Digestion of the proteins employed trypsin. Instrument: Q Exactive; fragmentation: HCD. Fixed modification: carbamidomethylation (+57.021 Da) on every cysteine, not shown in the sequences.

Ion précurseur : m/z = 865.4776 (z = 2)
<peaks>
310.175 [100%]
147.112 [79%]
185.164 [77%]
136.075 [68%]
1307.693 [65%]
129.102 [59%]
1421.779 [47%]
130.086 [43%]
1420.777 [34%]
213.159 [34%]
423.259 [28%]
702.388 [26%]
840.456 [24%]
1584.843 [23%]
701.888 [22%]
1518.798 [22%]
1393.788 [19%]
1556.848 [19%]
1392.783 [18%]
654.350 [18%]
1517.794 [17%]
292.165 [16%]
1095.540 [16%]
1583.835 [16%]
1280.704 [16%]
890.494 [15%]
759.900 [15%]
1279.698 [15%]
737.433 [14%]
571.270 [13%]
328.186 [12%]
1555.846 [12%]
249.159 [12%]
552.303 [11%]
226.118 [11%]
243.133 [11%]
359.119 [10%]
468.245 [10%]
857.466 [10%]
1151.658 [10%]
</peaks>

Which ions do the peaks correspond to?
  147.112 y1 +K
  310.175 y2 +Y
  423.259 y3 +L
  552.303 y4 +E
  890.494 y7 +PQL
  701.888 y11 2+
  1517.794 y12 +D
  213.159 b2 +LV
  328.186 b3 +D
  571.270 b5 +NE
  840.456 b7 +IR
  1307.693 b11
  654.350 b11 2+
  1420.777 b12 +L
  1583.835 b13 +Y
  129.102 y1-H2O
  130.086 y1-NH3
  292.165 y2-H2O
  185.164 a2
  1279.698 a11
  1392.783 a12
  1555.846 a13
  226.118 PQ internal
  243.133 EI internal
  359.119 DNE internal
  468.245 PQLE internal
  136.075 imm. Y
  702.388 y11 2+ M+1
  1280.704 a11 M+1
  1393.788 a12 M+1
  1421.779 b12 M+1
  1518.798 y12 M+1
  1556.848 a13 M+1
  1584.843 b13 M+1

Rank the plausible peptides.
1. LVDNEIRPQLELYK, almost certain

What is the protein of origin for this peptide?
DUF438 domain-containing protein (Cthe_1509, A3DFK8, Acetivibrio thermocellus), residues 109 to 122.

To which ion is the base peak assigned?
The m/z 310.175 peak is y2, meaning the last 2 residues (YK), charge 1+.